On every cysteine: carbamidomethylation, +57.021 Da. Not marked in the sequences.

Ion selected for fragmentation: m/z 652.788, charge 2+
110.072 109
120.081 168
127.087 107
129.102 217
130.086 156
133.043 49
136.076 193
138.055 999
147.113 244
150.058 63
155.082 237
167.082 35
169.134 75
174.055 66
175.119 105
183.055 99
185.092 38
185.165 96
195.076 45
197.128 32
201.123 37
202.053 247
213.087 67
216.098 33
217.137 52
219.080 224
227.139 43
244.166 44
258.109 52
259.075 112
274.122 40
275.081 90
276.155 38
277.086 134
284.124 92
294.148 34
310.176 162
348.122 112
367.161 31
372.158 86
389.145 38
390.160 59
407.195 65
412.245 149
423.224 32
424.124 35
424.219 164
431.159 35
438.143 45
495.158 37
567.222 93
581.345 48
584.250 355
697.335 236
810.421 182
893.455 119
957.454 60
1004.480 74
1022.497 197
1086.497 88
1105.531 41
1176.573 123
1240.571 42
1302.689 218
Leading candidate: AM[+15.9949]EM[+15.9949]LLCNYK (confidence 99%)
Calculated mass: 1303.5611 Da
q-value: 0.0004
Source protein: Enoyl-CoA delta isomerase 2 (LOC118281745, A0A9R0DKF5)
Location: 157-166
Organism: Spodoptera frugiperda
What each peak is:
| m/z | ion |
|---|---|
| 129.102 | y_1-H2O |
| 130.086 | y_1-NH3 |
| 133.043 | imm C(cam) |
| 136.076 | imm Y |
| 147.113 | y_1 |
| 155.082 | b_2-CH4SO |
| 219.080 | b_2 |
| 284.124 | b_3-CH4SO |
| 310.176 | y_2 |
| 348.122 | b_3 |
| 407.195 | y_3-NH3 |
| 424.124 | int. M[+15.9949]EM[+15.9949] |
| 424.219 | y_3 |
| 431.159 | b_4-CH4SO |
| 438.143 | int. CNY |
| 495.158 | b_4 |
| 567.222 | y_4-NH3 |
| 584.250 | y_4 |
| 697.335 | y_5 |
| 810.421 | y_6 |
| 893.455 | y_7-CH4SO |
| 957.454 | y_7 |
| 1022.497 | y_8-CH4SO |
| 1086.497 | y_8 |

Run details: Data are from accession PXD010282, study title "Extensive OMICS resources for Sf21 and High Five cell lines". The study's record names Spodoptera frugiperda and Trichoplusia ni. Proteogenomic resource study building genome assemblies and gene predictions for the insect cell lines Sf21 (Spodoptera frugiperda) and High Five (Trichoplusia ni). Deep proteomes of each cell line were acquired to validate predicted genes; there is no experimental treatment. Sample conditions: strain: Sf21; material: cells; extract: tryptic peptides, high pH reversed-phase prefractionated; method: MaxQuant Andromeda peak list, HCD FTMS. The sample was digested using trypsin. Fragment m/z values are singly charged equivalents where a charge could be assigned, and as recorded otherwise.